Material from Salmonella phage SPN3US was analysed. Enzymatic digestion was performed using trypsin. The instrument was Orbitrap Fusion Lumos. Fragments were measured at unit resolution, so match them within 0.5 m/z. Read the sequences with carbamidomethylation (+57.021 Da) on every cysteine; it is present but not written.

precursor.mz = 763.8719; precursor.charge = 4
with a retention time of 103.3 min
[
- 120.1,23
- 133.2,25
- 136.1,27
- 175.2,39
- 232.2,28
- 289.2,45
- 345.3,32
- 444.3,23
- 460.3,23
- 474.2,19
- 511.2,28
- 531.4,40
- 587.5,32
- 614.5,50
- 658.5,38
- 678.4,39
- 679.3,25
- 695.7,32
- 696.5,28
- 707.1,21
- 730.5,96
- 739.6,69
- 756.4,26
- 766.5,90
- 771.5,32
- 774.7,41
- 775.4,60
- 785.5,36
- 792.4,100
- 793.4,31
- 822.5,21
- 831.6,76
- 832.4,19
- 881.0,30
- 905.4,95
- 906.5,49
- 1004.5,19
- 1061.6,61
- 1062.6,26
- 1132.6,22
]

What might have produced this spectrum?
{"M(ox)PALM(ox)AGHSLGEYSALVCAGVINFADAVR": "99%"}

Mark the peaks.
175.2 -> y1, 345.3 -> y3, 460.3 -> y4, 531.4 -> y5, 678.4 -> y6, 792.4 -> y7, 905.4 -> y8, 1004.5 -> y9, 1061.6 -> y10, 1132.6 -> y11, 614.5 -> b12^2, 739.6 -> b14^2, 774.7 -> b15^2, 831.6 -> b16^2, 881.0 -> b17^2, 730.5 -> b14-H2O^2, 822.5 -> b16-H2O^2, 120.1 -> imm(F), 136.1 -> imm(Y), 793.4 -> y7 iso1, 906.5 -> y8 iso1, 1062.6 -> y10 iso1

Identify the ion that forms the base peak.
The ion y7 accounts for m/z 792.4: the last 7 residues (NFADAVR), charge 1+.

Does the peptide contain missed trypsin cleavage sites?
None were missed.